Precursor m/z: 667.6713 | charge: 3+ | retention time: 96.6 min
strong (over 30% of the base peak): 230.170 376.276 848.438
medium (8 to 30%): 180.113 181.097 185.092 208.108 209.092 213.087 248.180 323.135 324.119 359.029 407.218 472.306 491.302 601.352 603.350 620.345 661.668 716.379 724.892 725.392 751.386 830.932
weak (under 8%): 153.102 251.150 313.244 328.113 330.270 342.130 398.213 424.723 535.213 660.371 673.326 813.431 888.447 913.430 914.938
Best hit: QPDPDENK[TMT6plex]PMEDK[TMT6plex]
Conf.: confident
Mods: a TMT 6/10/11-plex tag on K8 and a TMT 6/10/11-plex tag on K13
Calculated monoisotopic mass: 1999.9927 Da
Intensity explained: 82%
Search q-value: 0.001
Protein match: Calpastatin (CAST, P20810)
Location: 582-594
Organism: Homo sapiens
Stretches of unproven order: Q1-P2, P4-D5
Identified fragments: 230.170 is cleaved tag, 848.438 is y5, 376.276 is y1, 208.108 is b2-H2O, 620.345 is y3, 323.135 is b3-H2O, 213.087 is internal PD, 661.668 is precursor-H2O 3+, 209.092 is b2-NH3, 491.302 is y2, 830.932 is y10 2+, 751.386 is y4, 603.350 is y6 2+, 725.392 is y8 2+ isotope, 724.892 is y8 2+, 472.306 is internal NK[TMT6plex], 716.379 is y8-NH3 2+, 601.352 is internal ENK[TMT6plex], 324.119 is b3-NH3, 185.092 is internal PD-CO, 813.431 is internal PDENK[TMT6plex], 535.213 is b5-H2O, 328.113 is internal DPD, 660.371 is y7 2+, 342.130 is internal PDE, 888.447 is y11 2+, 424.723 is y5 2+

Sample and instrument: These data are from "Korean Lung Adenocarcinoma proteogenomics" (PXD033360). Organism(s): Homo sapiens. Conditions of this sample: material: lung tissue; clinical group: never-smoker lung adenocarcinoma without EGFR or ALK alteration; extract: tryptic peptides, high-pH reversed-phase fraction, global proteome; fraction: 22. The enzyme used for digestion was trypsin. MS/MS on Q Exactive, fragmentation by HCD.